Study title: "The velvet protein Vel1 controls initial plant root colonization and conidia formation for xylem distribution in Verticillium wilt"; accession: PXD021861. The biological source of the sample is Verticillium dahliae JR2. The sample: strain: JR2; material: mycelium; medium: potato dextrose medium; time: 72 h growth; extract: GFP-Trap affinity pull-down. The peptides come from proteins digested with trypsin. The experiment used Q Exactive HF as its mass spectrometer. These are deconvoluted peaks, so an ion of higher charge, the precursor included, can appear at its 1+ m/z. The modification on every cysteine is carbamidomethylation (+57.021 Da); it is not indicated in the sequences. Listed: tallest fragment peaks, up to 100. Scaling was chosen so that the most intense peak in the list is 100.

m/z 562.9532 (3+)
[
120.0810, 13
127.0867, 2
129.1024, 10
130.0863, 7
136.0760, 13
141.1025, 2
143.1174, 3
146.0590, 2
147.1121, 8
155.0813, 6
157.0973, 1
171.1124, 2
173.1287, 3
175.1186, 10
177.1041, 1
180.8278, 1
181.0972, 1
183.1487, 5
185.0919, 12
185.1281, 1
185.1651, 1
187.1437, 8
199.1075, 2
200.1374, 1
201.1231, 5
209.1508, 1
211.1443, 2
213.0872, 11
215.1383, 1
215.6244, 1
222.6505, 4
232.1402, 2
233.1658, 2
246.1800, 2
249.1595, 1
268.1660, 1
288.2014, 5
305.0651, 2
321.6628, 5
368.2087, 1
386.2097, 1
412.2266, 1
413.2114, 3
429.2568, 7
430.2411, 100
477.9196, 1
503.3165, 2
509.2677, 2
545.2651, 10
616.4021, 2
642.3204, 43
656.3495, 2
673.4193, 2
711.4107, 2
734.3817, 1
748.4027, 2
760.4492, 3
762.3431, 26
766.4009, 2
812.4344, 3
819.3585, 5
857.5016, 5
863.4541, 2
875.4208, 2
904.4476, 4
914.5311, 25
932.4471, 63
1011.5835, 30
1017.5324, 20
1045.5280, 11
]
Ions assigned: 175.1186: y1 +R, 232.1402: y2 +G, 430.2411: y4 +PT, 215.6244: y4 2+, 545.2651: y5 +D, 642.3204: y6 +P, 321.6628: y6 2+, 812.4344: y8 +GI, 762.3431: b6, 875.4208: b7 +I, 932.4471: b8 +G, 1045.5280: b9 +I, 412.2266: y4-H2O, 413.2114: y4-NH3, 904.4476: a8, 1017.5324: a9, 143.1174: int. IG-CO, 171.1124: int. IG, 181.0972: int. PT-H2O, 183.1487: int. IP-CO, 185.0919: int. PD-CO, 199.1075: int. PT, 211.1443: int. IP, 213.0872: int. PD, 268.1660: int. GIP, 120.0810: Imm-F
Top candidate: FDREVDIGIPDPTGR [99%]
Formula: C73H115N21O25; Calculated monoisotopic mass: 1685.8373 Da; Precursor mass error: +0.3 ppm; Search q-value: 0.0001; Source protein: Cell division control protein 48 (BJF96_g9658, A0A2J8CQ02); Observed mass: 1685.838 Da